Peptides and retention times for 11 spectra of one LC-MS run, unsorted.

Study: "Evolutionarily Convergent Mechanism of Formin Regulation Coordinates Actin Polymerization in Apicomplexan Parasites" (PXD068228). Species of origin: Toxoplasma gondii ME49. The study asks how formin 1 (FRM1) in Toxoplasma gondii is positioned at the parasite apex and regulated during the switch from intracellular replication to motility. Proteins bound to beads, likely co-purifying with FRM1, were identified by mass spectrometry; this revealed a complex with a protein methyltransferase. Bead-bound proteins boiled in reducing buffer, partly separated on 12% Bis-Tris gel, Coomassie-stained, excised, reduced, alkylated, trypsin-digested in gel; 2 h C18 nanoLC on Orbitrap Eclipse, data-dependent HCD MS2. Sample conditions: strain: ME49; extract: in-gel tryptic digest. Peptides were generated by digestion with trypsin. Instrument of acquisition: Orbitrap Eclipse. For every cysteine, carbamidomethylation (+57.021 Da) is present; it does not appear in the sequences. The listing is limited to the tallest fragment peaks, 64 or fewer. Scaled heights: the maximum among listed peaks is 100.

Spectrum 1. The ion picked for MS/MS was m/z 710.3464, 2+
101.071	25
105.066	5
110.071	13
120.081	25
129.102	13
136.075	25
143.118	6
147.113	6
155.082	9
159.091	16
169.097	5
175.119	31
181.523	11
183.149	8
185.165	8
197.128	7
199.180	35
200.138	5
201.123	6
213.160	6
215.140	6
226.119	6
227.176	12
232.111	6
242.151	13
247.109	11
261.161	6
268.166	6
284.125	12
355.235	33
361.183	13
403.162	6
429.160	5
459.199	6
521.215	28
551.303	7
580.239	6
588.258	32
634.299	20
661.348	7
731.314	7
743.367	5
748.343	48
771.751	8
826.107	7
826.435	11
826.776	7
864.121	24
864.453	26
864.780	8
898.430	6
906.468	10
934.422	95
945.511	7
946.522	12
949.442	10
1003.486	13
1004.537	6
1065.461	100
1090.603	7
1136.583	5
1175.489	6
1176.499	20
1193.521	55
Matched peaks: y1 175.12; y3 361.18; y4 521.22; y5 634.30; y6 748.34; y7 934.42; y8 1065.46; y9 1193.52; b2 227.18; b3 355.24; y6-NH3 731.31; y7-NH3++ 459.20; y9-NH3 1176.50; y9-H2O++ 588.26; a2 199.18; internal LQ 242.15; immonium Q 101.07; immonium W 159.09
Peptide: LLQMWNLCADR
Confidence: 0.99
Eluted at 81.6 min

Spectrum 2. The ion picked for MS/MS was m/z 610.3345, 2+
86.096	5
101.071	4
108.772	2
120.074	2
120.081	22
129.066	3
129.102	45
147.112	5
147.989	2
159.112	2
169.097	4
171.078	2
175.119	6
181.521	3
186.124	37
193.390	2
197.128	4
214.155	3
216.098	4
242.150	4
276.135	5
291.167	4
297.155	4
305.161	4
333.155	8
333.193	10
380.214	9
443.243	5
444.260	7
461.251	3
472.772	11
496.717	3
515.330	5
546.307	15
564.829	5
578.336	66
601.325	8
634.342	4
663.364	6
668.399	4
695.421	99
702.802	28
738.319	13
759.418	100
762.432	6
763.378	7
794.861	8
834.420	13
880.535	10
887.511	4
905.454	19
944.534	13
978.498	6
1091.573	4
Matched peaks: y1 175.12; y5 515.33; y7 759.42; y7++ 380.21; y8 887.51; y8++ 444.26; y9 944.53; y9++ 472.77; y10++ 546.31; b2 129.07; b3 276.14; b4 333.16; b5 461.25; y7-CH4SO 695.42; y9-CH4SO 880.54; b5-H2O 443.24; a2 101.07; a4 305.16; p-CH4SO++ 578.34; p-H2O++ 601.33; internal FGK 333.19; immonium L/I 86.10; immonium F 120.08
Peptide: GAFGKPM[Oxidation]GLVAR
Confidence: 0.99
Likely co-fragmented peptide: GASVAAETLESGK, charge 2, m/z 610.31; its peaks: y1 147.11; b3 216.10; y3 291.17; y6 634.34; y8 834.42; y9 905.45
Eluted at 29.4 min

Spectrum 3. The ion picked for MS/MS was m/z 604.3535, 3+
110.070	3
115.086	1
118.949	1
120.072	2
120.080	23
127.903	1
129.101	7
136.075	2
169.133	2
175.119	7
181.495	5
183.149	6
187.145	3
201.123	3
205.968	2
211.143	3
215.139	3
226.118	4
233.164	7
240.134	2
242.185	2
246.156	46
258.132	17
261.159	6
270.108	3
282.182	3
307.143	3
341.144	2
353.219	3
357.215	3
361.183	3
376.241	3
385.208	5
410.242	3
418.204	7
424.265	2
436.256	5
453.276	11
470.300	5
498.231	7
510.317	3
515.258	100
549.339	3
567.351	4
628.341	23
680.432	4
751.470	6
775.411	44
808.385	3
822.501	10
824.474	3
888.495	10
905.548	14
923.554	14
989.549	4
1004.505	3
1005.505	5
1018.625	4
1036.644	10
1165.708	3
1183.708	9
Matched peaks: y1 175.12; y2 246.16; y3 361.18; y4 418.20; y5 515.26; y5++ 258.13; y6 628.34; y7 775.41; y8 888.50; y9 989.55; b2 242.19; b4 470.30; b5 567.35; b6 680.43; b7 751.47; b7++ 376.24; b8 822.50; b9 923.55; b10 1036.64; b11 1183.71; y5-NH3 498.23; b3-H2O 353.22; b4-NH3 453.28; b5-H2O 549.34; b9-H2O 905.55; b10-H2O 1018.63; b10-NH3++ 510.32; b11-H2O 1165.71; internal PL-CO 183.15; internal TL-CO 187.15; internal PL 211.14; internal TL 215.14; internal LF-CO 233.16; internal LF 261.16; internal PGD 270.11; internal PLA 282.18; internal PGDA 341.14; internal KEV 357.22; immonium F 120.08
Peptide: IKEVPLAATLFIPGDAR
Confidence: 0.99
Eluted at 86.5 min

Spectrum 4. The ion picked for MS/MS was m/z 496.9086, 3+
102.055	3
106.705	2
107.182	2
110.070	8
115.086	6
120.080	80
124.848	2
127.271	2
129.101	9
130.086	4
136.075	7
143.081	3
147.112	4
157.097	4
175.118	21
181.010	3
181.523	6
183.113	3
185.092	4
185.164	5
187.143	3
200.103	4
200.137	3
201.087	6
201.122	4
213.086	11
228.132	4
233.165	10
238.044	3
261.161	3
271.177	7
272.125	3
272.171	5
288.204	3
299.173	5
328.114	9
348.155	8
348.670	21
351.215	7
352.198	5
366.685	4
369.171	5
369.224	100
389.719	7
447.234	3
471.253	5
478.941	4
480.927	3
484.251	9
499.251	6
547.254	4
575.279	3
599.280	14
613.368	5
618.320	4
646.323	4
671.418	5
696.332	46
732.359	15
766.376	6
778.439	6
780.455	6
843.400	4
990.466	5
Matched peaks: y1 175.12; y2 272.17; y3 369.22; y4 484.25; y5 599.28; y6 696.33; y6++ 348.67; y7 843.40; y8 990.47; b2 143.08; b3 200.10; b4 299.17; b6 499.25; b7 646.32; y3-H2O 351.22; b5-H2O 352.20; a2 115.09; a4 271.18; a6 471.25; a7 618.32; internal GV-CO 129.10; internal GV 157.10; internal PD-CO 185.09; internal AE 201.09; internal PD 213.09; internal AGV 228.13; internal PDD 328.11; internal AEF 348.16; immonium E 102.06; immonium F 120.08
Peptide: AAGVAEFFPDDPPR
Confidence: 0.99
Eluted at 74.5 min

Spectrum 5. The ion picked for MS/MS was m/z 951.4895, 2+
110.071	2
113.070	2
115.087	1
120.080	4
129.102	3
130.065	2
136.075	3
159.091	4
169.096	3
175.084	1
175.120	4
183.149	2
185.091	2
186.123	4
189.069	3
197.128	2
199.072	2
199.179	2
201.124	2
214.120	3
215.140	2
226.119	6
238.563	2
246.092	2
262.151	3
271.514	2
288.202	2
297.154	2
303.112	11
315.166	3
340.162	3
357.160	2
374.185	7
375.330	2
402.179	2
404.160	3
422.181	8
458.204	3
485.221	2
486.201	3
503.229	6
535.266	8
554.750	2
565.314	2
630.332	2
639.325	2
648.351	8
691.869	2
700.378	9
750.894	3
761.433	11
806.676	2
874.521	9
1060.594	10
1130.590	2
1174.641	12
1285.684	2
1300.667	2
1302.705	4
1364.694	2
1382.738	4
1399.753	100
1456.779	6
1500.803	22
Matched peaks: y1 175.12; y2 262.15; y3 422.18; y4 535.27; y5 648.35; y6 761.43; y7 874.52; y8 1060.59; y9 1174.64; y10 1302.71; y11 1399.75; y11++ 700.38; y12 1500.80; b2 189.07; b3 303.11; b4 402.18; b5 503.23; y10-NH3 1285.68; y11-NH3 1382.74; y11-NH3++ 691.87; b5-H2O 485.22; b5-NH3 486.20; a4 374.19; internal NV-CO 186.12; internal VT 201.12; internal NV 214.12; internal PQ 226.12; internal MN 246.09; internal NVT-H2O 297.15; internal NVT 315.17; internal PQN 340.16; internal PQNWI 639.33; immonium W 159.09
Peptide: GMNVTPQNWILLLCSR
Confidence: 0.99
Eluted at 110.5 min

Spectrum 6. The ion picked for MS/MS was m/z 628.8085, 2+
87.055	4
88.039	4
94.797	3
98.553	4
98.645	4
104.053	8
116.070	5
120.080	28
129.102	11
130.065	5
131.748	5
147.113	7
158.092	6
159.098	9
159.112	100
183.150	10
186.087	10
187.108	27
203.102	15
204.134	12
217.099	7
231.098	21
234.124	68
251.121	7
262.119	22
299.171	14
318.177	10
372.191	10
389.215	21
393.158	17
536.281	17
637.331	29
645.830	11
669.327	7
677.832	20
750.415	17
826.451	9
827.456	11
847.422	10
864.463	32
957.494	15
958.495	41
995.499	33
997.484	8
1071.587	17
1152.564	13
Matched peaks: y1 147.11; y3 389.22; y4 536.28; y5 637.33; y6 750.42; y7 864.46; y8 995.50; b2 262.12; b3 393.16; y1-H2O 129.10; y3-NH3 372.19; y7-NH3 847.42; a1 87.06; a2 234.12; immonium M 104.05; immonium F 120.08
Peptide: NFMNLTFNQK
Confidence: 0.99
Eluted at 72.2 min

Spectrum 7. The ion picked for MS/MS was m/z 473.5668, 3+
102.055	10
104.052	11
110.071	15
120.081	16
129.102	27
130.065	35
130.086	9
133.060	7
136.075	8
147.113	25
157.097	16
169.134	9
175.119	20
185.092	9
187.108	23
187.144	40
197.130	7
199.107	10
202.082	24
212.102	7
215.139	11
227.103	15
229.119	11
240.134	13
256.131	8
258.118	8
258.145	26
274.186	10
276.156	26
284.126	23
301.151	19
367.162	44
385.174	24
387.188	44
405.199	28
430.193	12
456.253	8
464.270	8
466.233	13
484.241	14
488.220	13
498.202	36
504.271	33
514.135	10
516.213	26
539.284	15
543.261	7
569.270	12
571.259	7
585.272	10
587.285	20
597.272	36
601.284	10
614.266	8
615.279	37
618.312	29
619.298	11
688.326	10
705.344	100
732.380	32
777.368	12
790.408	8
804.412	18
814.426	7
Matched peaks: y1 147.11; y2 276.16; y3 405.20; y4 504.27; y5 618.31; y6 705.34; y7 804.41; b5 516.21; b6 615.28; y1-H2O 129.10; y1-NH3 130.09; y2-H2O 258.15; y3-H2O 387.19; y5-NH3 601.28; y11-NH3++ 587.29; b5-H2O 498.20; b6-H2O 597.27; a5 488.22; internal VS 187.11; internal PE-CO 199.11; internal SN 202.08; internal PE 227.10; internal VE 229.12; internal PEG 284.13; internal VSN 301.15; internal PEGT 385.17; internal SNVE 430.19; internal PEGTV 484.24; immonium E 102.06; immonium M 104.05
Peptide: MPEGTVVSNVEEK
Confidence: 0.99
Eluted at 40.1 min

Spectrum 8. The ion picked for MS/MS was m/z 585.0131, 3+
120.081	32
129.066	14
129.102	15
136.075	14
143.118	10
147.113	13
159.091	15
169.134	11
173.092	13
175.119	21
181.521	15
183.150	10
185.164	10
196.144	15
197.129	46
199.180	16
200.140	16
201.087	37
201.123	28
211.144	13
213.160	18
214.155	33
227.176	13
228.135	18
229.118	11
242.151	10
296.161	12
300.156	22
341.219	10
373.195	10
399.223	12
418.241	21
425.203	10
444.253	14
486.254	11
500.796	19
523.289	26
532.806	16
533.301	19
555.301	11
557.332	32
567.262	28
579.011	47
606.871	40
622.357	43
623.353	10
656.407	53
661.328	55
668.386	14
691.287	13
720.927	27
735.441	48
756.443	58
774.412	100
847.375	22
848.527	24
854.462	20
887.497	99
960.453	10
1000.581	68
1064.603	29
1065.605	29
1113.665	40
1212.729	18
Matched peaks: y1 147.11; y3 418.24; y5 661.33; y6 774.41; y7 887.50; y7++ 444.25; y8 1000.58; y8++ 500.80; y9 1113.67; y9++ 557.33; y10 1212.73; y10++ 606.87; y11++ 656.41; y12++ 720.93; y13++ 756.44; b2 242.15; y1-H2O 129.10; b3-NH3 296.16; b4-NH3 425.20; b5-H2O 523.29; b6-H2O 622.36; b7-H2O 735.44; b8-H2O 848.53; a2 214.16; p-H2O+++ 579.01; internal AE-CO 173.09; internal VL-CO 185.16; internal LL-CO 199.18; internal AE 201.09; internal EV-CO 201.12; internal VL 213.16; internal LL 227.18; internal EV 229.12; internal AEV 300.16; internal AEVV 399.22
Peptide: QIAEVVLLLLQDRDK
Confidence: 0.99
Eluted at 101.6 min

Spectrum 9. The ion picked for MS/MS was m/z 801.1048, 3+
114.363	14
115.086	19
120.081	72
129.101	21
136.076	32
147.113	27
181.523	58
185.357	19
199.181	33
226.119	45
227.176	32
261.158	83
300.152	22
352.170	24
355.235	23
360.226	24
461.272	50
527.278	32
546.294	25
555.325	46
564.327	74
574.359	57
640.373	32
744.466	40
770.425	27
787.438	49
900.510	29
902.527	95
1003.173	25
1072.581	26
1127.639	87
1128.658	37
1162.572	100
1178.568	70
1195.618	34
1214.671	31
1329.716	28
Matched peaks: y1 147.11; y2 261.16; y3 360.23; y4 461.27; y5 574.36; y7 744.47; y9 902.53; y11 1127.64; y11++ 564.33; y12 1214.67; y13 1329.72; b2 227.18; b3 355.24; b6 640.37; b7 787.44; b8 900.51; y1-H2O 129.10; y11-H2O++ 555.33; a2 199.18; internal PQ 226.12; immonium F 120.08
Peptide: ILQDAVFLATDSPQTGGILTVNK
Confidence: 0.99
Eluted at 95.3 min

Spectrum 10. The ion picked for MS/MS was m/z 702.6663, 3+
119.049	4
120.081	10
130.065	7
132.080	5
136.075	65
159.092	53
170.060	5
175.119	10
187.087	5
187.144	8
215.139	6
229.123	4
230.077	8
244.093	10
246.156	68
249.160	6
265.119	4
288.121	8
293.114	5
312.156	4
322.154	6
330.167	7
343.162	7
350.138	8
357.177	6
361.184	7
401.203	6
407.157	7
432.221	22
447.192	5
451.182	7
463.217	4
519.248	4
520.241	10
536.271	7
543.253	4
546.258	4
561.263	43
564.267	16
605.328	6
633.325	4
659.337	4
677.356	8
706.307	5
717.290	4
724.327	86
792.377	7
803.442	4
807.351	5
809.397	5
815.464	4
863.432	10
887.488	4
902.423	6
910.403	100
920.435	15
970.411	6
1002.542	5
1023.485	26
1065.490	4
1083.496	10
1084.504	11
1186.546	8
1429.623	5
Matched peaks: y1 175.12; y2 246.16; y3 361.18; y4 432.22; y5 561.26; y6 724.33; y7 910.40; y8 1023.49; y9 1186.55; b2 215.14; b3 330.17; b4 401.20; b5 564.27; b6 677.36; b7 792.38; b8 920.44; b9 1083.50; y5-H2O 543.25; y7-NH3++ 447.19; b3-H2O 312.16; b5-H2O 546.26; b6-H2O 659.34; b8-H2O 902.42; b9-H2O 1065.49; a2 187.14; a5 536.27; internal DQ 244.09; internal YE-CO 265.12; internal TDA 288.12; internal YE 293.11; internal LDQ 357.18; internal DQY 407.16; internal TDAY 451.18; internal DAYL 463.22; internal YLDQ 520.24; immonium Y 136.08; immonium W 159.09; b9 isotope 1084.50
Peptide: ITDAYLDQYLWYEADAR
Confidence: 0.99
Eluted at 96.3 min

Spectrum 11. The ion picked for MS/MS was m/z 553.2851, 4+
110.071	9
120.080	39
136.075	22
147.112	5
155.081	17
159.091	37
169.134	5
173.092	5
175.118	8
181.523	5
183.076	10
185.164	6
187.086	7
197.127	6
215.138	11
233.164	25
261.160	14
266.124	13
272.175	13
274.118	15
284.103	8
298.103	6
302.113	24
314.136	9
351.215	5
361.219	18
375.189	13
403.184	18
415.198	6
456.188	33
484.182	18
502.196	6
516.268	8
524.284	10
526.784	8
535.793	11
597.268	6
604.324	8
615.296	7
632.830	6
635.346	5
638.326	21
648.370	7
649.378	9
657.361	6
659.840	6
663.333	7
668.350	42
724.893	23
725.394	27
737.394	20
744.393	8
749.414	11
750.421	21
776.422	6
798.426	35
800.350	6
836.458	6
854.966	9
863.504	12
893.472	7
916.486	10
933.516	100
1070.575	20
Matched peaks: y1 175.12; y3 361.22; y4 524.28; y5 638.33; y6 737.39; y7 836.46; y8 933.52; y9 1070.58; y9++ 535.79; y10++ 604.32; y11++ 632.83; y12++ 668.35; y13++ 724.89; y14++ 798.43; y15++ 854.97; b4 502.20; y8-NH3 916.49; y9-H2O++ 526.78; y12-NH3++ 659.84; b2-H2O 183.08; b3-H2O 298.10; b4-H2O 484.18; b5-H2O 597.27; a2 173.09; internal PV-CO 169.13; internal PV 197.13; internal IF-CO 233.16; internal IF 261.16; internal AGH 266.12; internal DW-CO 274.12; internal DW 302.11; internal AGHH 403.18; internal DWI 415.20; immonium H 110.07; immonium F 120.08; immonium Y 136.08; immonium W 159.09; y13++ isotope 725.39
Peptide: EADWIFIAGHHPVVNYSVR
Confidence: 0.99
Eluted at 78.2 min